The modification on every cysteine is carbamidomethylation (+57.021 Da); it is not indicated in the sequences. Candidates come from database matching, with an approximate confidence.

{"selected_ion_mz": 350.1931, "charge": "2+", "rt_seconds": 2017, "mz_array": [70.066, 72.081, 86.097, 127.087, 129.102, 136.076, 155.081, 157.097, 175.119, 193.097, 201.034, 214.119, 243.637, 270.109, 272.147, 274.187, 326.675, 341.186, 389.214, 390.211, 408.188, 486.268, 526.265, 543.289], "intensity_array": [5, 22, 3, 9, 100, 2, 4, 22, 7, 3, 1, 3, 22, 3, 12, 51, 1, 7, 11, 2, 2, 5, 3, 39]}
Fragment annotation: {"175.119": "y1 +R", "274.187": "y2 +V", "389.214": "y3 +D", "486.268": "y4 +P", "243.637": "y4(2+)", "543.289": "y5 +G", "272.147": "y5(2+)", "157.097": "b2 +GV", "214.119": "b3 +G", "526.265": "y5-NH3", "408.188": "b5-H2O", "129.102": "a2", "341.186": "prec-H2O(2+)", "127.087": "internal-GP-CO", "155.081": "internal-GP", "270.109": "internal-GPD", "70.066": "Imm-P", "72.081": "Imm-V"}
Proposed peptides: {"GVGPDVR": "99%"}
Formula: C29H50N10O10
Bond coverage: 5 of 6
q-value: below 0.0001
From protein: PvdL (pvdL, Q9I157)
Protein positions: 1174-1180
Organism: Pseudomonas aeruginosa
Order taken from the database: G1-V2

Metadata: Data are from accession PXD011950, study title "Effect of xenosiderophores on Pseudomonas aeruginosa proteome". The sample originates from Pseudomonas aeruginosa PAO1. Sample details: strain: PAO1; material: cell lysate; medium: iron-starvation medium. The protease used was trypsin. Instrument = Q Exactive.